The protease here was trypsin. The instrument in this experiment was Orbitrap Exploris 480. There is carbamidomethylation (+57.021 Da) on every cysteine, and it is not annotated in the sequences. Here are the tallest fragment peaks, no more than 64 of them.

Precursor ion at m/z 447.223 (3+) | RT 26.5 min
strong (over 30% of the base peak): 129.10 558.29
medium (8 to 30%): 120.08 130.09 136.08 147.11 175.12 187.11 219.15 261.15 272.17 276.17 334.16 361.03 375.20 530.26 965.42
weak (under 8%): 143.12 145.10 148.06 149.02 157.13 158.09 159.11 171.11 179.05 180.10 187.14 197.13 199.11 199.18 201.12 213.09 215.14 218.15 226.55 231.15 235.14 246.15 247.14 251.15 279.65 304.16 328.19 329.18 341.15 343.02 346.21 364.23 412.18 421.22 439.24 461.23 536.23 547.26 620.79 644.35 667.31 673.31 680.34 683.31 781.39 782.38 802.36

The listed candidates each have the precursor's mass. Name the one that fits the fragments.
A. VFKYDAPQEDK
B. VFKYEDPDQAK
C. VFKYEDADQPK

VFKYEDPDQAK, option B. Ion matches (b and y): 6 for A, 13 for B and 10 for C.

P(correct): 0.99
Annotated peaks:
120.08 → immonium F
129.10 → y1-H2O
130.09 → y1-NH3
136.08 → immonium Y
147.11 → y1
201.12 → y2-NH3
218.15 → y2
219.15 → a2
247.14 → b2
261.15 → b4-NH3 2+
279.65 → y5 2+
328.19 → y3-H2O
329.18 → y3-NH3
341.15 → PDQ internal
346.21 → y3
439.24 → FKY internal
461.23 → y4
536.23 → KYED internal
547.26 → y9 2+
558.29 → y5
620.79 → y10 2+
673.31 → y6
782.38 → b6
802.36 → y7
965.42 → y8